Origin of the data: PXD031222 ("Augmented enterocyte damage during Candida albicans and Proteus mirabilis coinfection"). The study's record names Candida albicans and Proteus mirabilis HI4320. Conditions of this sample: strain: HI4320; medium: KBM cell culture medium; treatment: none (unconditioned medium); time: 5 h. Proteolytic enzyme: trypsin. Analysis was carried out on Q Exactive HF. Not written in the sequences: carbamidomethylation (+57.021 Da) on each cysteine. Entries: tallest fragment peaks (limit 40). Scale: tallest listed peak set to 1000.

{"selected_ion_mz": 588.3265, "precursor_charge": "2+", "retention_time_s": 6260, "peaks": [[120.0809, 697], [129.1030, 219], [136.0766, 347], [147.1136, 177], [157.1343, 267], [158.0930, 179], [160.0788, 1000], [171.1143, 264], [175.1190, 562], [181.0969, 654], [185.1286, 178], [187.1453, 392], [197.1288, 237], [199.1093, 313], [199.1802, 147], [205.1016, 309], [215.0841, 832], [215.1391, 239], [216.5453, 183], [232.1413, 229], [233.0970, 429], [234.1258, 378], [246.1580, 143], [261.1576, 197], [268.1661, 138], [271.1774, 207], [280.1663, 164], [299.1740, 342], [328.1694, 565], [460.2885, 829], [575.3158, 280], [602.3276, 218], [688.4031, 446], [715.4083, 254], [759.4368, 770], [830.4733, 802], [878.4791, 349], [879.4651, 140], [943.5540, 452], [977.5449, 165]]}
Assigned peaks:
157.1343 → int(LA-CO)
158.0930 → y(1)-NH3
175.1190 → y(1)
185.1286 → int(LA)
187.1453 → int(TL-CO)
197.1288 → int(TL-H2O)
205.1016 → a(2)
215.0841 → b(2)-H2O
215.1391 → int(TL)
233.0970 → b(2)
271.1774 → y(2)-NH3
328.1694 → b(3)-H2O
460.2885 → y(4)
575.3158 → y(5)
688.4031 → y(6)
759.4368 → y(7)
830.4733 → y(8)
943.5540 → y(9)
Candidates, best first: {"MTLAALDATLR": "99%"}
Molecular formula: C50H90N14O16S; Calculated monoisotopic mass: 1174.6380 Da; Precursor error: +0.4 ppm; Cleavages seen: 7 of 10; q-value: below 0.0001; Measured neutral mass: 1174.638 Da